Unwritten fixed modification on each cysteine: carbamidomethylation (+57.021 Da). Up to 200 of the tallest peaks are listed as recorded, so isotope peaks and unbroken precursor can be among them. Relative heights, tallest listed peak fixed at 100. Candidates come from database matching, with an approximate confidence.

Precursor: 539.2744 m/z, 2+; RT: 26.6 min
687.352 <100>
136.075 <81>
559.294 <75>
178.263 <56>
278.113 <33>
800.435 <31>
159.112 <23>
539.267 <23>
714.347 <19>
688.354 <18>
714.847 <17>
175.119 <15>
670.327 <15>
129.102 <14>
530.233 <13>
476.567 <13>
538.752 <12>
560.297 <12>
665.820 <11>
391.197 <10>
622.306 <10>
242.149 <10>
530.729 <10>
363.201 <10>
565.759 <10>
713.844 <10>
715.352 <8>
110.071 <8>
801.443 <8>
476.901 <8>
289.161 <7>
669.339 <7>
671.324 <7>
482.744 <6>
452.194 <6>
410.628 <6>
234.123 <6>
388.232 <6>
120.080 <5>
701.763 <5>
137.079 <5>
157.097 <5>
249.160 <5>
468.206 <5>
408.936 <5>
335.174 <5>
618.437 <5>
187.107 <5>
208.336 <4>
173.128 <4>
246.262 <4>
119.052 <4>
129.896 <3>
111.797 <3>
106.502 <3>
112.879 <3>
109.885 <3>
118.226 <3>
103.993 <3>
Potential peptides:
  GGYLQGNVNR - 99%
Molecular formula: C45H72N16O15
Monoisotopic mass: 1076.5363 Da
Mass error: -1.9 ppm
Share of listed intensity explained: 54%
Bonds covered: 6 of 9
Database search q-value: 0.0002
From protein: Cystine/glutamate transporter (SLC7A11, A0A096NG78)
Measured neutral mass: 1076.534 Da
Peaks accounted for: y1 at 175.119, y2 at 289.161, y3 at 388.232, y5 at 559.294, y6 at 687.352, y7 at 800.435, b3 at 278.113, b4 at 391.197, y6-NH3 at 670.327, a4 at 363.201, internal-LQ at 242.149, Y immonium at 136.075, Y immonium 13C at 137.079, y5 13C at 560.297, y6-NH3 13C at 671.324, y6 13C at 688.354, y7 13C at 801.443

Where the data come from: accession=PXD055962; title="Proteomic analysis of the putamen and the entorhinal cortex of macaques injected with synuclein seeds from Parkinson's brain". Sample conditions: organism: Papio (baboon). Digest: trypsin. Fragmentation: HCD; instrument: Orbitrap Fusion Lumos.